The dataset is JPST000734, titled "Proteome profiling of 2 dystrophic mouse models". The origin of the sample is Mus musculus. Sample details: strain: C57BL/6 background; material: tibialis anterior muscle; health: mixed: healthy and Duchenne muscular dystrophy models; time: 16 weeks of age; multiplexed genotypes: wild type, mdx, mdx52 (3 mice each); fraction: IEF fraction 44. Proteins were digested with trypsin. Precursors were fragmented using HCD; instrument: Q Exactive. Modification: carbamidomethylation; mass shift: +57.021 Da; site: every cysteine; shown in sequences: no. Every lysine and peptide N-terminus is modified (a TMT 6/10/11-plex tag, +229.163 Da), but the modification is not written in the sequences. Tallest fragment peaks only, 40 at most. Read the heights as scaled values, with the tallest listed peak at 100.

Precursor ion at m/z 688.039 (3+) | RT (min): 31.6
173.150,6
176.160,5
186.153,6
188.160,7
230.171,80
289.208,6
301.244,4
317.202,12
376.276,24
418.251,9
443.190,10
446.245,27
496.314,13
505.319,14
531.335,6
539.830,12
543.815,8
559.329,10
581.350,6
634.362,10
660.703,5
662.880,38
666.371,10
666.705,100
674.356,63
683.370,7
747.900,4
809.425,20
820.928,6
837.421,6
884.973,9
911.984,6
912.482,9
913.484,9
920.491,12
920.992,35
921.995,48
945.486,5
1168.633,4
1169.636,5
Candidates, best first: {"SELDYM(ox)SKEEK": "99%"}
Modifications: oxidation on M6
Theoretical neutral mass: 2061.0909 Da
Intensity explained: 61%
Backbone bonds with an ion: 10 of 10
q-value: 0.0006
Protein's organism: Mus musculus
Order taken from the database: none
Annotated peaks:
230.171 cleaved tag
289.208 a1
317.202 b1
376.276 y1
418.251 a2
446.245 b2
496.314 y4(2+)
505.319 y2
531.335 a3
539.830 y5(2+)
559.329 b3
634.362 y3
666.705 p-CH4SO(3+)
674.356 b4
809.425 a5
837.421 b5